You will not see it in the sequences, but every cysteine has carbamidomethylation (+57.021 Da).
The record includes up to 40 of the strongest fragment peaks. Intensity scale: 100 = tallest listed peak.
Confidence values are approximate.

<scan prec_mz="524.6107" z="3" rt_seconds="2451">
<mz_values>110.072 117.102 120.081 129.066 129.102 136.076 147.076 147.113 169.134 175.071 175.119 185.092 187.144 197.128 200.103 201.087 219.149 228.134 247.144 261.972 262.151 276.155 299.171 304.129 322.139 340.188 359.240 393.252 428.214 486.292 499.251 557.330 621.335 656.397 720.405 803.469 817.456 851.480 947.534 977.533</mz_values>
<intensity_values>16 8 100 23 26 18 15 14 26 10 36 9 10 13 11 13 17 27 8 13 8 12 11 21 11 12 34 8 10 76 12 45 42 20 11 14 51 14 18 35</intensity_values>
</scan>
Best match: VQAEAQQPVFDALR - 99%
PTMs: none
Molecular formula: C69H110N20O22
Theoretical neutral mass: 1570.8104 Da
Intensity explained: 38%
Backbone bonds with an ion: 9 of 13
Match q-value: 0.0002
From protein: Plectin (PLEC, A0A8I3N0L9)
Species: Canis lupus
Peak annotations: 175.119 [y1]; 359.240 [y3]; 621.335 [y5]; 720.405 [y6]; 817.456 [y7]; 228.134 [b2]; 299.171 [b3]; 428.214 [b4]; 499.251 [b5]; 120.081 [Imm-F]

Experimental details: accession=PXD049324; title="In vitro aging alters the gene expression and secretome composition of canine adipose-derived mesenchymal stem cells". Organism: Canis lupus familiaris. Experimental condition: strain: adipose-derived mesenchymal stem cells; material: secretome (conditioned culture medium); health: healthy donor; medium: serum-free DMEM low glucose, 48 h; extract: TCA/deoxycholate protein precipitation, trypsin digest. The proteins were cleaved with trypsin. Mass spectrometer: Q Exactive Plus.